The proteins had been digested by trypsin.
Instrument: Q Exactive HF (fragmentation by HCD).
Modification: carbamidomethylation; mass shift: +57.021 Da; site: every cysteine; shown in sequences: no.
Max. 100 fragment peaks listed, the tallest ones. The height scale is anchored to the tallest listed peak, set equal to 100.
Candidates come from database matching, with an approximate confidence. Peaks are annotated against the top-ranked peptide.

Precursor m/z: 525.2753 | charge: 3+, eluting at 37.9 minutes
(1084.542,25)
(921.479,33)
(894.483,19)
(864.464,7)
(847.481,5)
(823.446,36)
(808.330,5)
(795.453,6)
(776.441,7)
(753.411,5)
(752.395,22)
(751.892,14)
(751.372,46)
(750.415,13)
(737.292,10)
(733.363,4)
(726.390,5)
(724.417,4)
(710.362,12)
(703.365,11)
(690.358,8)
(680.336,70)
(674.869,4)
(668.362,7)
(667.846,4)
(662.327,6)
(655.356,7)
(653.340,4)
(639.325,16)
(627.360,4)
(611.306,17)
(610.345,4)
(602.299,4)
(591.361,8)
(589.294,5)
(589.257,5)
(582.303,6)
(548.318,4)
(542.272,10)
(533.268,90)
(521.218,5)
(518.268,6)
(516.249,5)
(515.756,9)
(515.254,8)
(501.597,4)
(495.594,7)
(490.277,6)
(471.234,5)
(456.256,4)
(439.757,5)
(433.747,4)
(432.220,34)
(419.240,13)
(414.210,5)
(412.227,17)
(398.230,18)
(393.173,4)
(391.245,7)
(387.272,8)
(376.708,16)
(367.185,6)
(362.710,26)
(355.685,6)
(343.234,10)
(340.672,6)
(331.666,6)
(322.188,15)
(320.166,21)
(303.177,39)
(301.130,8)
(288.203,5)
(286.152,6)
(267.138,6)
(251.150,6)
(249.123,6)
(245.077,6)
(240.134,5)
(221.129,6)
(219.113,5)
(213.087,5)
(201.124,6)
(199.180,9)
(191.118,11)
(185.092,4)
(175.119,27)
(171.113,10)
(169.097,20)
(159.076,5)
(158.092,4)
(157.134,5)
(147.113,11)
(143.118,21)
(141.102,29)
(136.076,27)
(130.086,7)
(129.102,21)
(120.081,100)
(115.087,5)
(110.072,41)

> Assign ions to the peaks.
175.12 y1 +R, 303.18 y2 +Q, 432.22 y3 +E, 533.27 y4 +T, 267.14 y4^2, 680.34 y5 +F, 340.67 y5^2, 751.37 y6 +A, 864.46 y7 +L, 921.48 y8 +G, 1084.54 y9 +Y, 611.31 y10^2 +H, 667.85 y11^2 +L, 703.37 y12^2 +A, 751.89 y13^2 +P, 501.60 y13^3, 169.10 b2 +AP, 240.13 b3 +A, 490.28 b5 +LH, 653.34 b6 +Y, 710.36 b7 +G, 355.69 b7^2, 823.45 b8 +L, 412.23 b8^2, 894.48 b9 +A, 158.09 y1-NH3, 286.15 y2-NH3, 414.21 y3-H2O, 515.25 y4-H2O, 662.33 y5-H2O, 331.67 y5-H2O^2, 733.36 y6-H2O, 367.19 y6-H2O^2, 602.30 y10-H2O^2, 141.10 a2, 795.45 a8, 143.12 GL-CO internal, 171.11 GL internal, 191.12 AF-CO internal, 219.11 AF internal, 221.13 FT-CO internal, 249.12 FT internal, 251.15 LH internal, 301.13 HY internal, 322.19 ALH internal, 419.24 PALH internal, 471.23 LHYG internal, 582.30 PALHY internal, 639.33 PALHYG internal, 110.07 Imm-H, 120.08 Imm-F, 136.08 Imm-Y, 752.40 y13^2 M+1

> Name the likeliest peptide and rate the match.
APALHYGLAFTEQR
Conf.: 99%